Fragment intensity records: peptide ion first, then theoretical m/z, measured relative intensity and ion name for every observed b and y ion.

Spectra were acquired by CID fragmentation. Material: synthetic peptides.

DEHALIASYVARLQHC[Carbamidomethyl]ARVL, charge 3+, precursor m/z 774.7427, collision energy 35
(382.136 11) b3
(453.173 17) b4
(550.275 1) b10++
(566.257 18) b5
(576.825 3) y9++
(612.343 4) y10++
(618.339 4) y5
(661.877 8) y11++
(663.844 3) b12++
(679.341 13) b6
(720.386 2) b13++
(743.409 11) y12++
(750.378 9) b7
(755.398 5) y6
(786.925 27) y13++
(822.444 88) y14++
(837.410 2) b8
(852.944 2) b15++
(878.986 91) y15++
(883.457 2) y7
(932.960 1) b16++
(935.528 100) y16++
(968.478 1) b17++
(971.046 93) y17++
(996.541 2) y8
(1039.576 10) y18++
(1046.529 1) b18++
(1096.063 1) b19++

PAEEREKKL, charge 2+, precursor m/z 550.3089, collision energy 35
(169.097 2) b2
(259.171 1) y4++
(260.197 12) y2
(298.140 3) b3
(388.292 10) y3
(420.714 11) b7++
(427.182 3) b4
(466.264 4) y7++
(484.762 100) b8++
(501.783 9) y8++
(583.283 3) b5
(673.436 6) y5
(712.326 14) b6
(802.478 7) y6
(840.421 41) b7
(931.521 7) y7
(1002.558 3) y8

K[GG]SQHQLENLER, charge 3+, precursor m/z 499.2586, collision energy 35
(175.119 11) y1
(229.622 1) b3++
(266.148 4) y4++
(298.151 6) b4++
(304.162 16) y2
(330.177 9) b2
(362.180 69) b5++
(387.211 7) y6++
(417.246 20) y3
(418.722 100) b6++
(451.241 26) y7++
(458.236 7) b3
(483.244 84) b7++
(519.770 71) y8++
(531.289 70) y4
(540.265 16) b8++
(583.799 12) y9++
(595.295 33) b4
(596.807 18) b9++
(627.315 48) y10++
(660.331 74) y5
(661.328 41) b10++
(723.353 9) b5
(773.415 38) y6
(836.437 2) b6
(901.474 5) y7

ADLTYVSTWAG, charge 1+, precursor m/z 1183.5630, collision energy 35
(564.266 2) b5
(620.304 3) y6
(663.335 15) b6
(750.367 11) b7
(783.367 2) y7
(851.415 15) b8
(884.415 5) y8
(1037.494 100) b9
(1108.531 95) b10

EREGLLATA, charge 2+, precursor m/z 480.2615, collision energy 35
(191.103 22) y2
(262.140 13) y3
(286.151 3) b2
(349.695 3) b6++
(375.224 6) y4
(385.214 3) b7++
(415.194 3) b3
(435.738 100) b8++
(472.215 65) b4
(585.299 10) b5
(674.372 5) y7
(698.383 25) b6
(769.420 44) b7
(870.468 2) b8